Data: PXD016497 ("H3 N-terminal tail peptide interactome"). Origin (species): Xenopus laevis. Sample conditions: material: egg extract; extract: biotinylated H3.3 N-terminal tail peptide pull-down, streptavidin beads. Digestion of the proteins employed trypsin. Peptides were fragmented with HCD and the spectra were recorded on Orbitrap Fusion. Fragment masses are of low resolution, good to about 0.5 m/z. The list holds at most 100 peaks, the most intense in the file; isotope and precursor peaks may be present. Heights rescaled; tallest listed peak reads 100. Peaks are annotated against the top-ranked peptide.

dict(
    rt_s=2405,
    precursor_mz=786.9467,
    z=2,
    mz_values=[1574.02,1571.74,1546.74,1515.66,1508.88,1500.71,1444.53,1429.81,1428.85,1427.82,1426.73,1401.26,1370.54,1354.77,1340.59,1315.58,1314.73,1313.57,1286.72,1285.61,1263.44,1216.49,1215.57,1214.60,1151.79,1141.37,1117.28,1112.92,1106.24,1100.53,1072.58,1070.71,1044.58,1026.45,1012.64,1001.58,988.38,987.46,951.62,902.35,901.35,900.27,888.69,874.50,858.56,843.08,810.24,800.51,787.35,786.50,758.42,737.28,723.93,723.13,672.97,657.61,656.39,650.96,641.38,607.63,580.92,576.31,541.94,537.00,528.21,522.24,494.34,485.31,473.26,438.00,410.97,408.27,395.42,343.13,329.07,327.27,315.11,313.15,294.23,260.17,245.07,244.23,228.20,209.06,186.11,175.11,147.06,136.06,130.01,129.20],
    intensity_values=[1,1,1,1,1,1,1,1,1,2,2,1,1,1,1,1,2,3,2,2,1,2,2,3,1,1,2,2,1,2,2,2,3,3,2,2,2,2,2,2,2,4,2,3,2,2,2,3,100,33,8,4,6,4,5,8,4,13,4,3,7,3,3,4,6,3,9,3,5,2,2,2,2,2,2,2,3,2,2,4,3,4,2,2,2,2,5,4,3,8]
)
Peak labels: 147.06 = y1 +K | 260.17 = y2 +L | 473.26 = y4 +NV | 580.92 = y10^2 | 1515.66 = y13 +QAR | 758.42 = y13^2 | 186.11 = b2 +GQ | 576.31 = b5 +ARY | 987.46 = b9 | 494.34 = b9^2 | 1100.53 = b10 +I | 1214.60 = b11 +N | 1313.57 = b12 +V | 1426.73 = b13 +L | 136.06 = immonium Y | 1215.57 = b11 M+1 | 1314.73 = b12 M+1 | 1427.82 = b13 M+1
Sequence: GQARYPINSINVLK
Certainty: confident, 99%
Modified residues: none
Monoisotopic mass: 1571.8784 Da
Precursor mass error: +0.3 ppm
Explained intensity: 17%
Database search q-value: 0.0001
Protein's organism: Xenopus laevis
Order not fixed by the main ion series: A3-R4, P6-S9